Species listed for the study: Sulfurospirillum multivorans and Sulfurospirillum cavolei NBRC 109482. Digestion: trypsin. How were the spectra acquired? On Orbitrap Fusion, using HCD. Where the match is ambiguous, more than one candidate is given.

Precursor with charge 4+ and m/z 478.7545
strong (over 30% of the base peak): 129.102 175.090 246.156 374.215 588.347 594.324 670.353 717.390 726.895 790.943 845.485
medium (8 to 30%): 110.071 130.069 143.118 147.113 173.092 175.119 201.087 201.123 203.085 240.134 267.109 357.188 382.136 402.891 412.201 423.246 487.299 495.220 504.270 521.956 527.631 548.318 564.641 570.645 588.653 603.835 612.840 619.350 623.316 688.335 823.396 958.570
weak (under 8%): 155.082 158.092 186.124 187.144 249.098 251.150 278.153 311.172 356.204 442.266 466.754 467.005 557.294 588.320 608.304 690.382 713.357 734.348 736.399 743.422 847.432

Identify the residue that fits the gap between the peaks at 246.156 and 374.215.
With a residue mass of 128.059, glutamine (Q) matches the gap of 128.059.

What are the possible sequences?
- MAEKLDEHIKETLQAR - 99%

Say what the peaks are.
imm. H	110.071
y1-NH3	158.092
internal-AE-CO	173.092
a2	175.090
y1	175.119
internal-AE	201.087
b2	203.085
y2	246.156
internal-EH-H2O	249.098
internal-HI	251.150
internal-EH	267.109
b5-H2O++	278.153
y3-H2O	356.204
y3-NH3	357.188
y3	374.215
internal-DEH	382.136
y7++	423.246
internal-AEKL	442.266
y4	487.299
internal-LDEH	495.220
y13+++	527.631
y9++	548.318
y14+++	570.645
y5	588.347
y15+++	594.324
y10-H2O++	603.835
y10++	612.840
y11++	670.353
b6	688.335
b12++	713.357
y6	717.390
y12++	726.895
y13++	790.943
y7	845.485
y8	958.570